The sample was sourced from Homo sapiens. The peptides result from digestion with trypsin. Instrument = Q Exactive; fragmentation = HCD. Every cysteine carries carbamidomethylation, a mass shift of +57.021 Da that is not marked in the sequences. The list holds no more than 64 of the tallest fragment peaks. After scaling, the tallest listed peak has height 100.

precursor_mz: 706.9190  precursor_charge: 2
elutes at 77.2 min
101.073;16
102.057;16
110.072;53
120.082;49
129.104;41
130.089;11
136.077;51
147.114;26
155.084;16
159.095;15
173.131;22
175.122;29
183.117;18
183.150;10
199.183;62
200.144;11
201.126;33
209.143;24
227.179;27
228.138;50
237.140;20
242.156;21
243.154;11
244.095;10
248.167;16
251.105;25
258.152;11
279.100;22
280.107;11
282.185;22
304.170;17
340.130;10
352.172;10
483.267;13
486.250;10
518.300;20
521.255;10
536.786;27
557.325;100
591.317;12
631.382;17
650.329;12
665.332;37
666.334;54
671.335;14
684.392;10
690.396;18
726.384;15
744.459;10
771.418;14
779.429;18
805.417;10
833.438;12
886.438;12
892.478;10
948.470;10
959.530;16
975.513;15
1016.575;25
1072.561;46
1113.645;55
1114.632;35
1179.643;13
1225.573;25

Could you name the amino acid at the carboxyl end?
Lysine (K).

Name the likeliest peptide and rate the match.
ISVPGGSALISNLGK
Estimated probability: 0.99

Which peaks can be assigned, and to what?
{"y1-18": 129.104, "y1-17": 130.089, "y1": 147.114, "a2": 173.131, "b2-18": 183.117, "b2": 201.126, "b3-18": 282.185, "y5": 518.300, "y12(2+)": 557.325, "y6": 631.382, "y7": 744.459, "y11": 1016.575, "y12": 1113.645}

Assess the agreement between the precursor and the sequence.
With a calculated m/z of 706.9090, the error comes to +14.1 ppm.

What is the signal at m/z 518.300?
Ion: y5. m/z: 518.300. Corresponds to the last 5 residues (SNLGK), charge 1+.

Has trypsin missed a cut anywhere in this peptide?
No missed sites.